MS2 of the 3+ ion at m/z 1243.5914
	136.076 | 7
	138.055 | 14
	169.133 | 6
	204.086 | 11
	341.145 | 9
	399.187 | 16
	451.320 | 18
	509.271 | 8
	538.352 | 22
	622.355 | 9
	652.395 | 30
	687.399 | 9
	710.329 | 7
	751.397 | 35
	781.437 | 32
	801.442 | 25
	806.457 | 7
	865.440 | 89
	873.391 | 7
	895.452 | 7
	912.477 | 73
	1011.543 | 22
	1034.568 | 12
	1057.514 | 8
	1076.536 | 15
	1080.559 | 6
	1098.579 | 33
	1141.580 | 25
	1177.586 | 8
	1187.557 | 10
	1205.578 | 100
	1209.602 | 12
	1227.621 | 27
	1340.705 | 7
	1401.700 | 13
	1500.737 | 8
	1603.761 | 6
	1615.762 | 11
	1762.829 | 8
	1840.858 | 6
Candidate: [+304.2071]-GM[+15.9949]LENPNEPVSDLSYFDC[+57.0215]IESVMENSK[+304.2071], 99%
Elemental formula: C147[13C]14H252N34[15N]4O56S3
Monoisotopic mass: 3727.7553 Da
Share of listed intensity explained: 89%
Backbone bonds with an ion: 20 of 26
Precursor neutral mass: 3727.752 Da
Order not fixed by the main ion series: G1-M2, P6-N7, P9-V10, S11-D12, L13-Y15
Identified fragments: [(136.076, "imm(Y)"), (341.145, "int. ENP"), (399.187, "int. PVSD"), (451.320, "y1"), (509.271, "b2"), (538.352, "y2"), (622.355, "b3"), (652.395, "y3"), (687.399, "b4-CH4SO"), (751.397, "b4"), (781.437, "y4"), (801.442, "b5-CH4SO"), (865.440, "b5"), (895.452, "y5-NH3"), (912.477, "y5"), (1011.543, "y6"), (1076.536, "b7"), (1080.559, "y7-H2O"), (1098.579, "y7"), (1141.580, "b8-CH4SO"), (1177.586, "a8"), (1205.578, "b8"), (1209.602, "y8-H2O"), (1227.621, "y8"), (1340.705, "y9"), (1401.700, "b10"), (1500.737, "y10"), (1603.761, "b12"), (1615.762, "y11"), (1762.829, "y12")]

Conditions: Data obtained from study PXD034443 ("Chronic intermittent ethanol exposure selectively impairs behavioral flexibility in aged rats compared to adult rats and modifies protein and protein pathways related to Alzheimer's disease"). In terms of species, the sample is from Rattus norvegicus. Proteins were digested with trypsin. Data acquired on Q Exactive HF.